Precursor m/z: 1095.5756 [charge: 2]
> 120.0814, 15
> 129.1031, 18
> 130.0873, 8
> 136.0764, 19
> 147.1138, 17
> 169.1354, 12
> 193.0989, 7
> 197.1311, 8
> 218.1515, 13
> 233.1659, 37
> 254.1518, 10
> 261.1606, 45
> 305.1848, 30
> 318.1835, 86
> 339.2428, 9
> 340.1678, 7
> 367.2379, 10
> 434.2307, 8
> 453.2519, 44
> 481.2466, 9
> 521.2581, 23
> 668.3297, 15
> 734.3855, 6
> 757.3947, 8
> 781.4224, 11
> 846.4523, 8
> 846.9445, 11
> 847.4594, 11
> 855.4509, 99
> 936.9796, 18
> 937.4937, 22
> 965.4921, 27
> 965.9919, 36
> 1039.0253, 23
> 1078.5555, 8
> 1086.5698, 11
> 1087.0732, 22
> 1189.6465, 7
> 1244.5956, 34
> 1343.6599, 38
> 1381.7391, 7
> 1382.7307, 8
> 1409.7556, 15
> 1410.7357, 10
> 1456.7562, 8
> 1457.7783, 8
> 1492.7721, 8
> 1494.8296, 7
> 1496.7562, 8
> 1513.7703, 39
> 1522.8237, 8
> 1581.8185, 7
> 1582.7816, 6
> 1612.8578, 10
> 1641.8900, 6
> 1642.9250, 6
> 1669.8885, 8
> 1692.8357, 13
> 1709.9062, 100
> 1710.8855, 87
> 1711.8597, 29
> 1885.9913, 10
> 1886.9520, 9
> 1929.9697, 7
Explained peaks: nothing assigned
Candidate: unassigned
Precursor neutral mass: 2189.137 Da

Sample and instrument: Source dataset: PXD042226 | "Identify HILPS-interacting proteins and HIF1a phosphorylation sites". Species: Homo sapiens. Sample conditions: material: RNA pull-down eluate; treatment: bait: biotinylated sense HILPS RNA. Proteins were digested with trypsin. How were the spectra acquired? On Q Exactive, using HCD.